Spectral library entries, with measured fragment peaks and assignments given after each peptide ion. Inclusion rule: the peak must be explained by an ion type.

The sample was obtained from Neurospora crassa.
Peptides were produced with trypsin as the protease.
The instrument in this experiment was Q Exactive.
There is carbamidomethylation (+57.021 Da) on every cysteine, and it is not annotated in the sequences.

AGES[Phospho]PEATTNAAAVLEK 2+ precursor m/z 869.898
```
101.071/22 [a2]
102.056/36 [imm E]
129.066/31 [b2]
129.103/86 [y1-18]
130.087/36 [y1-17]
147.113/70 [y1]
258.145/48 [y2-18]
276.156/51 [y2]
298.141/34 [int(PEA)]
327.131/37 [b4-98]
389.240/100 [y3]
424.181/28 [b5-98]
488.309/43 [y4]
553.226/36 [b6-98]
559.346/33 [y5]
624.260/27 [b7-98]
630.384/23 [y6]
701.423/21 [y7]
815.464/22 [y8]
916.514/30 [y9]
1017.565/48 [y10]
1088.598/42 [y11]
1217.637/16 [y12]
```
Probability: 99%